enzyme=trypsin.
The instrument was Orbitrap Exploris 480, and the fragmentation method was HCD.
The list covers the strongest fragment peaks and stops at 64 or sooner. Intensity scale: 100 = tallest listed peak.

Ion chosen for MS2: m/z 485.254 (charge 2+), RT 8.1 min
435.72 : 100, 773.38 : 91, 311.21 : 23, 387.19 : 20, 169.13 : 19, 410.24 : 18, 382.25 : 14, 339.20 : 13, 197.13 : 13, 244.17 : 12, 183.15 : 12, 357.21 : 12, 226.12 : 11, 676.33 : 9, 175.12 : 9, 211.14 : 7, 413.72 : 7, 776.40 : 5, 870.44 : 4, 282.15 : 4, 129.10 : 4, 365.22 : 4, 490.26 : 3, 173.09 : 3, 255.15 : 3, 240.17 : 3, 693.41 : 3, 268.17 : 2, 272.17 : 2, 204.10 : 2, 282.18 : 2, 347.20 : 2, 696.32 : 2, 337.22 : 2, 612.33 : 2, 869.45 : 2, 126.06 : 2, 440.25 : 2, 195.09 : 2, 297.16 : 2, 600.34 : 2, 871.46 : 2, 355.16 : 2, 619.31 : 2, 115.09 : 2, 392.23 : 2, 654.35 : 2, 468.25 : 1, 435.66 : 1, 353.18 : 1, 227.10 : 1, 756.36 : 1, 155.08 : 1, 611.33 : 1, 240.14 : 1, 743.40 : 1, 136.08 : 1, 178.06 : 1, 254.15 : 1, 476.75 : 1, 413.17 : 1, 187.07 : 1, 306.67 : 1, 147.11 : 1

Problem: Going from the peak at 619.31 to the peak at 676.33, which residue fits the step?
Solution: Gap of 57.02 observed, consistent with residue mass 57.02 for glycine (G).

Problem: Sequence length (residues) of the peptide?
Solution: The peptide is 9 residues long.

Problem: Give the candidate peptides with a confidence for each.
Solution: VPPGESLDR (0.99)

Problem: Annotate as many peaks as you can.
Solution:
| m/z | ion |
|---|---|
| 175.12 | y1 |
| 490.26 | y4 |
| 619.31 | y5 |
| 676.33 | y6 |
| 773.38 | y7 |
| 387.19 | y7++ |
| 870.44 | y8 |
| 435.72 | y8++ |
| 197.13 | b2 |
| 756.36 | y7-NH3 |
| 169.13 | a2 |
| 155.08 | int. PG |
| 187.07 | int. GE |